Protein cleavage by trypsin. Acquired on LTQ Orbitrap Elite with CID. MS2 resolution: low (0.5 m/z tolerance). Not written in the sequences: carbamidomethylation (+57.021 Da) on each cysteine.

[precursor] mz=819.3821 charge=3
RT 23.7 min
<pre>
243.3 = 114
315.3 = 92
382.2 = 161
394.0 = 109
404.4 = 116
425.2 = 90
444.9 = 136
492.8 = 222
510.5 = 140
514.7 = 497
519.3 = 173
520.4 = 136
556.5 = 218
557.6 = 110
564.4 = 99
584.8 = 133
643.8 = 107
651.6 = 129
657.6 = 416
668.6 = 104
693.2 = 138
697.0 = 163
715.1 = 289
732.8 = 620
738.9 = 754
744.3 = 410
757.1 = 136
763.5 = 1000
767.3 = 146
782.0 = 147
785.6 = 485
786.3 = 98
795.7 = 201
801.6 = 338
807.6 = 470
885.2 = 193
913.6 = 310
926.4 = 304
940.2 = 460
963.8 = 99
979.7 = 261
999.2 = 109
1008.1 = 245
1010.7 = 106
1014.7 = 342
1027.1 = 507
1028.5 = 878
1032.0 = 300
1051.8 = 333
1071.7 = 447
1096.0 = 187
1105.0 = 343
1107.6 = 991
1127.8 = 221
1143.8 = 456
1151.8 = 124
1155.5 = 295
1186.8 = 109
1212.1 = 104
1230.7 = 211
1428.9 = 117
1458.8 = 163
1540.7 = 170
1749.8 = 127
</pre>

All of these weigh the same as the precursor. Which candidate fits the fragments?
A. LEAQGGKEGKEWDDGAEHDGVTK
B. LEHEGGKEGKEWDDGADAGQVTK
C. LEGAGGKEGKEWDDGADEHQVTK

LEAQGGKEGKEWDDGAEHDGVTK, candidate A.

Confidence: 0.99
Fragment assignments:
m/z 243.3: b2
m/z 382.2: y11+++
m/z 404.4: y4
m/z 519.3: y5
m/z 556.5: b6
m/z 564.4: b11++
m/z 657.6: b12++
m/z 715.1: b13++
m/z 738.9: y21+++
m/z 763.5: b14-H2O++
m/z 782.0: y22+++
m/z 785.6: y7
m/z 795.7: b8-H2O
m/z 913.6: y9
m/z 979.7: y18++
m/z 999.2: y19-H2O++
m/z 1008.1: y19++
m/z 1010.7: y10-H2O
m/z 1027.1: b19++
m/z 1028.5: y10
m/z 1105.0: b21++
m/z 1107.6: y21++
m/z 1127.8: b11
m/z 1143.8: y11
m/z 1155.5: b22++
m/z 1428.9: b13
m/z 1458.8: y13